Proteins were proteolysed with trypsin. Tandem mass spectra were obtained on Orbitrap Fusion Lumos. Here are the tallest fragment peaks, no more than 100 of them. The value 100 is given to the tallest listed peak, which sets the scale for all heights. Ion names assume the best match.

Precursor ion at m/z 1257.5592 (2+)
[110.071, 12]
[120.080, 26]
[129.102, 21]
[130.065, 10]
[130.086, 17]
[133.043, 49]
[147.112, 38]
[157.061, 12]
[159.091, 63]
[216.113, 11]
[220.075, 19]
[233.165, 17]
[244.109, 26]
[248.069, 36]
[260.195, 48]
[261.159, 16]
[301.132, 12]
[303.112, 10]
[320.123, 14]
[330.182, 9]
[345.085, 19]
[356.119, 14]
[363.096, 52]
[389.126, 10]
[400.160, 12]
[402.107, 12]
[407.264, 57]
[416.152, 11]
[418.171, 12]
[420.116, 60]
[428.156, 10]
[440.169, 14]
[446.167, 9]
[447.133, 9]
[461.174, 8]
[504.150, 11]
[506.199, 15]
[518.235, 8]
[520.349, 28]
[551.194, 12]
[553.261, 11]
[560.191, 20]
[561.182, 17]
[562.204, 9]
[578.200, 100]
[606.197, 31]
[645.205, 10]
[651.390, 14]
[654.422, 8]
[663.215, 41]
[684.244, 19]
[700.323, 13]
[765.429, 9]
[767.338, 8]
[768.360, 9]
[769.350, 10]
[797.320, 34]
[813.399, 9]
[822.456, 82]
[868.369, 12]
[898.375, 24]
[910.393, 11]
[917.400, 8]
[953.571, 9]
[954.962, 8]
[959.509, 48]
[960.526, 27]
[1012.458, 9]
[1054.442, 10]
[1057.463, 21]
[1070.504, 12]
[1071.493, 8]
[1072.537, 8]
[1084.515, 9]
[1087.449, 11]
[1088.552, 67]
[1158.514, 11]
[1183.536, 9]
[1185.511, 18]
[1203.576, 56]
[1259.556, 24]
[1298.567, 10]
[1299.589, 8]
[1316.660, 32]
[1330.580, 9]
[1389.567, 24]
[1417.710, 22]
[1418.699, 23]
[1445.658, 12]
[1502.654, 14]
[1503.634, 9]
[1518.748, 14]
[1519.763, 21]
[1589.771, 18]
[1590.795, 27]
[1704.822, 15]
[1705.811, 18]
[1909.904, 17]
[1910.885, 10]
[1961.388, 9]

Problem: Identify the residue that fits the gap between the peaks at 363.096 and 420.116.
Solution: The peaks are 57.020 apart, matching glycine (G) with residue mass 57.021.

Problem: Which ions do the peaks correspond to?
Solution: 110.071 -> immonium H; 120.080 -> immonium F; 129.102 -> y1-H2O+; 130.086 -> y1-NH3+; 133.043 -> a1+; 147.112 -> y1+; 159.091 -> immonium W; 216.113 -> internal GW-CO; 220.075 -> a2+; 233.165 -> internal LF-CO; 244.109 -> internal GW; 248.069 -> b2+; 260.195 -> y2+; 261.159 -> internal LF; 303.112 -> internal GNM; 320.123 -> internal GFD; 345.085 -> b3-H2O+; 363.096 -> b3+; 402.107 -> b4-H2O+; 407.264 -> y3+; 416.152 -> internal DGWG; 420.116 -> b4+; 440.169 -> internal HGNM; 446.167 -> internal SDGW; 506.199 -> internal WGFD; 520.349 -> y4+; 578.200 -> a5+; 606.197 -> b5+; 645.205 -> b6-H2O+; 651.390 -> y5+; 663.215 -> b6+; 765.429 -> y6+; 822.456 -> y7+; 954.962 -> y17++; 959.509 -> y8+; 1088.552 -> y9+; 1203.576 -> y10+; 1316.660 -> y11+; 1417.710 -> y12+; 1518.748 -> y13+; 1519.763 -> y13+ isotope; 1704.822 -> y15+; 1705.811 -> y15+ isotope

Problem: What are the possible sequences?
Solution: C[Carbamidomethyl]SDGWGFDATTLDEHGNMLFLK
Posterior probability: 99%
Alternative assignments: n/a

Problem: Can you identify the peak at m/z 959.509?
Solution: You are looking at y8+ at m/z 959.509, which corresponds to the last 8 residues (HGNMLFLK), charge 1+.

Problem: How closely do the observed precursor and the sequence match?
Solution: Against the calculated m/z of 1257.5568, the error is +1.9 ppm.

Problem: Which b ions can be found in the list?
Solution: b2, b3, b4, b5 and b6.